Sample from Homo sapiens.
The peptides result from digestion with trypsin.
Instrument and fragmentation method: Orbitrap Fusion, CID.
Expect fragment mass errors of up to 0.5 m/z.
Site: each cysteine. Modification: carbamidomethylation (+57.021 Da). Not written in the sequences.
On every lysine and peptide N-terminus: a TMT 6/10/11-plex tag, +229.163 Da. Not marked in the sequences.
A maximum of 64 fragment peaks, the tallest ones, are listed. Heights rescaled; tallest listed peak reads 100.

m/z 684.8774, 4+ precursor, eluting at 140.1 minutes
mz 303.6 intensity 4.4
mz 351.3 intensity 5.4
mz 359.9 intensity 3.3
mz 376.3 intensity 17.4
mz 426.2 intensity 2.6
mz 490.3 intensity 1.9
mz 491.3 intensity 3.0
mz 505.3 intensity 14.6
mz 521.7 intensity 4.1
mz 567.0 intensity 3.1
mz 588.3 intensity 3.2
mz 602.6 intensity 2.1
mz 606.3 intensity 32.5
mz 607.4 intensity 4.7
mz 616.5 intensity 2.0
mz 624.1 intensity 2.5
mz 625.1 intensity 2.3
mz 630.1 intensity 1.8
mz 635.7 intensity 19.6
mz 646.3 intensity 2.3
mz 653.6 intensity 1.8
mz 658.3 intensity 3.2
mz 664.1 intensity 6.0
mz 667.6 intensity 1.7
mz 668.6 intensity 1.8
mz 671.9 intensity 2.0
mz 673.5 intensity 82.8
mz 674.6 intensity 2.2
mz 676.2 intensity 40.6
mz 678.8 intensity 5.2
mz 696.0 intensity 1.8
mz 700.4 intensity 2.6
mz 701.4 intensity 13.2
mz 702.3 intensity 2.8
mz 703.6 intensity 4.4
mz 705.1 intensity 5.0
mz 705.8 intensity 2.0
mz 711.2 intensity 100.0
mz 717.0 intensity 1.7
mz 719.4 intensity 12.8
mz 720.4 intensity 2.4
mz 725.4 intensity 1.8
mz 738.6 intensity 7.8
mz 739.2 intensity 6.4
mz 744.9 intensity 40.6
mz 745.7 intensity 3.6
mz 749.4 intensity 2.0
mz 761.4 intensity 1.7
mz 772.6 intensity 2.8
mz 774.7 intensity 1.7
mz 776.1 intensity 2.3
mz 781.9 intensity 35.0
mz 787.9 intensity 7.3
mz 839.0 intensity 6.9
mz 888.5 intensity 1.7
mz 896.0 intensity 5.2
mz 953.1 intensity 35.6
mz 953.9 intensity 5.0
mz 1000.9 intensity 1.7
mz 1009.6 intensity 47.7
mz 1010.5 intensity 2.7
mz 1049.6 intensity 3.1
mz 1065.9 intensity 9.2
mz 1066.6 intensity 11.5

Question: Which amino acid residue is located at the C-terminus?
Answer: That is lysine (K).

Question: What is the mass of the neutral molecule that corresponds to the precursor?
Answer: Multiplying (m/z − 1.00728) by 4 gives a neutral mass of 2735.480 Da.

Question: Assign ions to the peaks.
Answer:
376.3 → y1
426.2 → b2-NH3
505.3 → y2
606.3 → y3
607.4 → y3 13C
701.4 → y4-H2O or y10-H2O++
719.4 → y4
720.4 → y4 13C
781.9 → b11++
839.0 → b12++
896.0 → b13++
953.1 → b14++
1009.6 → b15++
1065.9 → b16++

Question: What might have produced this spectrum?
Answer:
1. NVLVTLYERDEDNNLLTEK, 99%

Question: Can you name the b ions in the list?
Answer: b11, b12, b13, b14, b15 and b16.

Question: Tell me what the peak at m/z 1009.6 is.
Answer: The annotation at m/z 1009.6 is b15++, which stands for the first 15 residues (NVLVTLYERDEDNNL), charge 2+.

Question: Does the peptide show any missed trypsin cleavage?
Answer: 1 left uncut: after R9.